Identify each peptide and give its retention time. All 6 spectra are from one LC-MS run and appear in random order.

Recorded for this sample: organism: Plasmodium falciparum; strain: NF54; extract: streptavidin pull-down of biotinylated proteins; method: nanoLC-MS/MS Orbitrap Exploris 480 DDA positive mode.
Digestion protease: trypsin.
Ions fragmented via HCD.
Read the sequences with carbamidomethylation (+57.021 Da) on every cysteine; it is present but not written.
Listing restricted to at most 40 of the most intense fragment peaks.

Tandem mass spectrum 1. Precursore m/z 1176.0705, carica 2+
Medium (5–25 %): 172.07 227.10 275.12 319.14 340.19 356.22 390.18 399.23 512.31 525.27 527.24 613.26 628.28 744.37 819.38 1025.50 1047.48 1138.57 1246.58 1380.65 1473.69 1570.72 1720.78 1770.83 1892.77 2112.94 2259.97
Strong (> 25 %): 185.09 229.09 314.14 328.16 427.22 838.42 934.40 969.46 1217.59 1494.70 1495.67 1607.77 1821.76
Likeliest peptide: NNVSSEIINYGIIDMYTYNK (99%)
Explained peaks: 229.09 -> b(2), 328.16 -> b(3), 356.22 -> internal-EII, 399.23 -> internal-GIID, 525.27 -> y(4), 613.26 -> b(6)-18, 819.38 -> y(6), 934.40 -> y(7), 1047.48 -> y(8), 1217.59 -> y(10), 1380.65 -> y(11), 1494.70 -> y(12), 1607.77 -> y(13)
Recorded at 39.3 min

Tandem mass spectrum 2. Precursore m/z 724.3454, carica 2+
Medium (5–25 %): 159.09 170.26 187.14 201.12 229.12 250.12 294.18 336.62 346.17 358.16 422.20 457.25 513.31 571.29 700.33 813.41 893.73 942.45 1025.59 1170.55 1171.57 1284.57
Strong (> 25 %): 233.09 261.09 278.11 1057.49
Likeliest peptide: YNIDELENYFK (99%)
Explained peaks: 201.12 -> internal-ID-28, 229.12 -> internal-ID, 250.12 -> a(2), 261.09 -> b(2)-17, 278.11 -> b(2), 294.18 -> y(2), 358.16 -> internal-IDE, 457.25 -> y(3), 571.29 -> y(4), 700.33 -> y(5), 813.41 -> y(6), 942.45 -> y(7), 1057.49 -> y(8), 1170.55 -> y(9), 1284.57 -> b(10)-17
Recorded at 36.5 min

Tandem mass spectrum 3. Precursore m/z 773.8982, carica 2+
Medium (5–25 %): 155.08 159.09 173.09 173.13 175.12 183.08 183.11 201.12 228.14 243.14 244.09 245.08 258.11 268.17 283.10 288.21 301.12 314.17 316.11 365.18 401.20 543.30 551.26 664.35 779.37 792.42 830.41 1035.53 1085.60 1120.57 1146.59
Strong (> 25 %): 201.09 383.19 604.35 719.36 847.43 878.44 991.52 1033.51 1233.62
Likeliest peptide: EAISLWQDTTNIR (99%)
Explained peaks: 159.09 -> W immonium, 173.09 -> a(2), 173.13 -> internal-IS-28, 175.12 -> y(1), 183.08 -> b(2)-18, 183.11 -> internal-IS-18, 201.09 -> b(2), 201.12 -> internal-IS, 228.14 -> internal-NI, 244.09 -> internal-QD, 288.21 -> y(2), 314.17 -> b(3), 383.19 -> b(4)-18, 401.20 -> b(4), 604.35 -> y(5), 719.36 -> y(6), 830.41 -> y(7)-17, 847.43 -> y(7), 1033.51 -> y(8), 1146.59 -> y(9), 1233.62 -> y(10)
Recorded at 32.4 min

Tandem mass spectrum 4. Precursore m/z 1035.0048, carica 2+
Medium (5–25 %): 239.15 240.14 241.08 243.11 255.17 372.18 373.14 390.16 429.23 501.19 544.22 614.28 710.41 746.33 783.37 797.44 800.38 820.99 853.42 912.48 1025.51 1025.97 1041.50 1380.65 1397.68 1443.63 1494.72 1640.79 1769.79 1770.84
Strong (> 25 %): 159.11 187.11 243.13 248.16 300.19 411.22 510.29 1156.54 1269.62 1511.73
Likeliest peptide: SVIEENQIDEDSSIVYTK (99%)
Explained peaks: 159.11 -> a(2), 187.11 -> b(2), 243.13 -> internal-IE, 248.16 -> y(2), 300.19 -> b(3), 372.18 -> internal-IEE, 373.14 -> internal-EEN, 411.22 -> y(3), 429.23 -> b(4), 501.19 -> internal-EENQ, 510.29 -> y(4), 710.41 -> y(6), 783.37 -> b(7)-17, 797.44 -> y(7), 800.38 -> b(7), 912.48 -> y(8), 1041.50 -> y(9), 1156.54 -> y(10), 1269.62 -> y(11), 1380.65 -> y(12)-17, 1397.68 -> y(12), 1494.72 -> y(13)-17, 1511.73 -> y(13), 1640.79 -> y(14), 1769.79 -> y(15)
Recorded at 28.0 min

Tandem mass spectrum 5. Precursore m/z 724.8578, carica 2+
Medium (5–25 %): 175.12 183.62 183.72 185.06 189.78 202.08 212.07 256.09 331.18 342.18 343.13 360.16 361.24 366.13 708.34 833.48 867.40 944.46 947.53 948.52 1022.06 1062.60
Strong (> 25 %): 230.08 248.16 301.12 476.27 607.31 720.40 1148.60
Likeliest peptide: DNASNNIIMDITK (99%)
Explained peaks: 202.08 -> a(2), 212.07 -> b(2)-18, 230.08 -> b(2), 248.16 -> y(2), 301.12 -> b(3), 342.18 -> internal-NNI, 360.16 -> internal-IMD, 361.24 -> y(3), 476.27 -> y(4), 607.31 -> y(5), 720.40 -> y(6), 833.48 -> y(7), 947.53 -> y(8), 1148.60 -> y(10)
Recorded at 32.8 min

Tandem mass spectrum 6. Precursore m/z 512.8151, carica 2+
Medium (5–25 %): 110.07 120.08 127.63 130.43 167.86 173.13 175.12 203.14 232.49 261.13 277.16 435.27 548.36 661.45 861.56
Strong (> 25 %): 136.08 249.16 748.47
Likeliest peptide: YISILFLR (99%)
Explained peaks: 120.08 -> F immonium, 136.08 -> Y immonium, 175.12 -> y(1), 249.16 -> a(2), 277.16 -> b(2), 435.27 -> y(3), 548.36 -> y(4), 748.47 -> y(6), 861.56 -> y(7)
Recorded at 40.5 min